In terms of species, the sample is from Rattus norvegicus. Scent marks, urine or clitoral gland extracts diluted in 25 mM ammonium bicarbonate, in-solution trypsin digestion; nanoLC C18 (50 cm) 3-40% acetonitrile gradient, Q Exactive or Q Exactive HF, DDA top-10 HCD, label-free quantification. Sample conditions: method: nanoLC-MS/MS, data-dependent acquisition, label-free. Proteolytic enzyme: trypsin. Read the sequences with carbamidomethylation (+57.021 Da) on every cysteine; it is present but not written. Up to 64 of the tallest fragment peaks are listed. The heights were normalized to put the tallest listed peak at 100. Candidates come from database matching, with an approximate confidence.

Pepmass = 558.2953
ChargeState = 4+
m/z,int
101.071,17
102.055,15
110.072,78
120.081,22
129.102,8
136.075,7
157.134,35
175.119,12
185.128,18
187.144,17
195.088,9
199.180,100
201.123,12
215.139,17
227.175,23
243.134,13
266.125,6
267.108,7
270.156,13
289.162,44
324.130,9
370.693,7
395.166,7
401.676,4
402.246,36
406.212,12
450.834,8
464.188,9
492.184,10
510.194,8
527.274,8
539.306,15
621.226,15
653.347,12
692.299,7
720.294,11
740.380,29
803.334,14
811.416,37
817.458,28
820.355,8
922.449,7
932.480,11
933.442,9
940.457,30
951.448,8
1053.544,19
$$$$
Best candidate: LLQDAGHEVTILEASNHIGGR (prob. 99%)
Modifications: none
Elemental formula: C95H156N30O32
Precursor error: +0.9 ppm
Intensity explained: 72%
Backbone bonds with an ion: 10 of 20
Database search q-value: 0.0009
Order not shown by the fragments: Q3-I11
Interpreted peaks: a2 = 199.180, imm. H = 110.072, y3 = 289.162, y8 = 811.416, y4 = 402.246, y9 = 940.457, y7 = 740.380, b2 = 227.175, y10 = 1053.544, imm. Q = 101.071, internal TI = 215.139, internal TI-CO = 187.144, y5 = 539.306, imm. E = 102.055, y5++ = 270.156, internal LE = 243.134, y8++ = 406.212, internal VT = 201.123, y6 = 653.347, y1 = 175.119, internal GHE = 324.130, internal GH = 195.088, y10++ = 527.274, y7++ = 370.693, internal AGHE = 395.166, internal HE = 267.108, y9-H2O = 922.449, internal AGH = 266.125